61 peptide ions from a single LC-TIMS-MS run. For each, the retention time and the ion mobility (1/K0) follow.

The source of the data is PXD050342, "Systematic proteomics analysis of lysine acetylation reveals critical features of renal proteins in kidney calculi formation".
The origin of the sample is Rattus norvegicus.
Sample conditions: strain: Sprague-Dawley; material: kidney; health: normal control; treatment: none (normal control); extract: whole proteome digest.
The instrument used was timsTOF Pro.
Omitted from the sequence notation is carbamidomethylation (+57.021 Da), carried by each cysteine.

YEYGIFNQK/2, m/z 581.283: 40.4 min, 1/K0 0.920
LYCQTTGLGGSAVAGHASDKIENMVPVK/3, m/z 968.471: 59.6 min, 1/K0 1.089
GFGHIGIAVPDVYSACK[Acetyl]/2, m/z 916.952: 61.6 min, 1/K0 1.147
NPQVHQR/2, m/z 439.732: 5.1 min, 1/K0 0.800
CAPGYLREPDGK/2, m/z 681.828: 14.9 min, 1/K0 0.985
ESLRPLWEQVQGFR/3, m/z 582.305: 65.3 min, 1/K0 0.821
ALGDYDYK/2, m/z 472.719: 21.0 min, 1/K0 0.827
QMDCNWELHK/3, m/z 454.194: 24.4 min, 1/K0 0.758
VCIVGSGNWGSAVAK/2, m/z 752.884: 47.5 min, 1/K0 1.033
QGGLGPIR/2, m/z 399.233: 20.2 min, 1/K0 0.772
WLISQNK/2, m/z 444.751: 30.5 min, 1/K0 0.812
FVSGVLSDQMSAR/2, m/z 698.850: 42.9 min, 1/K0 1.009
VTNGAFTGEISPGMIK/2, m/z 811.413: 53.9 min, 1/K0 1.115
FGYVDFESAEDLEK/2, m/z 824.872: 64.4 min, 1/K0 1.099
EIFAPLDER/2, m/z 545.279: 48.5 min, 1/K0 0.897
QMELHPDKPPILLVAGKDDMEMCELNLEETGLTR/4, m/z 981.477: 76.8 min, 1/K0 1.065
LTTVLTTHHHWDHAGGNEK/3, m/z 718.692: 14.7 min, 1/K0 0.936
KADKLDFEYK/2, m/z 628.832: 19.5 min, 1/K0 0.963
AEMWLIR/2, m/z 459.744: 56.0 min, 1/K0 0.820
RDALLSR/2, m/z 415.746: 10.8 min, 1/K0 0.809
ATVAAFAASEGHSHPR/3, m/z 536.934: 15.2 min, 1/K0 0.862
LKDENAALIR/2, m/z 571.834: 16.9 min, 1/K0 0.938
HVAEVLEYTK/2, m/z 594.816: 24.0 min, 1/K0 0.944
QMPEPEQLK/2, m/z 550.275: 24.2 min, 1/K0 0.900
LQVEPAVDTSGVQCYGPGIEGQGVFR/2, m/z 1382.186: 68.0 min, 1/K0 1.359
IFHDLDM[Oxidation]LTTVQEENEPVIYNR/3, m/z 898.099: 62.2 min, 1/K0 1.015
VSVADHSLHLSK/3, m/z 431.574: 18.7 min, 1/K0 0.768
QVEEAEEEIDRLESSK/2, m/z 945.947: 42.7 min, 1/K0 1.188
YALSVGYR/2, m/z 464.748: 33.1 min, 1/K0 0.843
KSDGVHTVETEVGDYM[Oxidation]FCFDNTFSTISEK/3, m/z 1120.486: 70.1 min, 1/K0 1.121
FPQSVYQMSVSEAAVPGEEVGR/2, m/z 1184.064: 64.4 min, 1/K0 1.280
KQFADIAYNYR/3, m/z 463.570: 32.8 min, 1/K0 0.775
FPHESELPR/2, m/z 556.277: 20.6 min, 1/K0 0.886
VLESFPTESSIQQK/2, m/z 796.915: 41.3 min, 1/K0 1.082
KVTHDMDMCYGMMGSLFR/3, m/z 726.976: 62.4 min, 1/K0 0.913
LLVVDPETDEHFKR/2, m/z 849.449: 36.5 min, 1/K0 1.127
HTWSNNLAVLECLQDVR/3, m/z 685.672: 70.4 min, 1/K0 0.959
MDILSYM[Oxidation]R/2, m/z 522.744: 62.0 min, 1/K0 0.859
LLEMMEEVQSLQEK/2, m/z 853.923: 70.5 min, 1/K0 1.094
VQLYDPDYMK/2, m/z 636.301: 41.7 min, 1/K0 0.961
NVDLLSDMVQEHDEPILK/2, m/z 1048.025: 71.8 min, 1/K0 1.245
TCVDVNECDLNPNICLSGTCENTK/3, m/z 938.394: 53.2 min, 1/K0 1.036
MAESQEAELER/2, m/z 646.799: 15.6 min, 1/K0 0.953
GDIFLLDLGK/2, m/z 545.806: 78.2 min, 1/K0 0.893
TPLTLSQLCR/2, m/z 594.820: 45.4 min, 1/K0 0.934
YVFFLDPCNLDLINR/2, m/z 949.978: 81.9 min, 1/K0 1.168
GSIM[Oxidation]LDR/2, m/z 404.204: 15.8 min, 1/K0 0.779
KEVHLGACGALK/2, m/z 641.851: 12.4 min, 1/K0 0.972
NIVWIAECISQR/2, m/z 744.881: 70.6 min, 1/K0 1.019
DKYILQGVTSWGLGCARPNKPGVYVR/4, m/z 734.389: 60.1 min, 1/K0 0.961
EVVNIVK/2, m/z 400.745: 23.4 min, 1/K0 0.779
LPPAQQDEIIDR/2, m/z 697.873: 30.9 min, 1/K0 1.005
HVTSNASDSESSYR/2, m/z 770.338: 7.6 min, 1/K0 1.019
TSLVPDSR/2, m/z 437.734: 18.3 min, 1/K0 0.794
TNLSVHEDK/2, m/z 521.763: 8.1 min, 1/K0 0.898
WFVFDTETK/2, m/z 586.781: 66.1 min, 1/K0 0.951
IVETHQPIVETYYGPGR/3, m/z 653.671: 37.6 min, 1/K0 0.889
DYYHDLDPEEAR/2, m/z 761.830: 33.2 min, 1/K0 1.047
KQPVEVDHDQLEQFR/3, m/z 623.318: 27.7 min, 1/K0 0.934
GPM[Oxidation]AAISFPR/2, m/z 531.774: 50.3 min, 1/K0 0.896
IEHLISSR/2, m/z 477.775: 12.4 min, 1/K0 0.888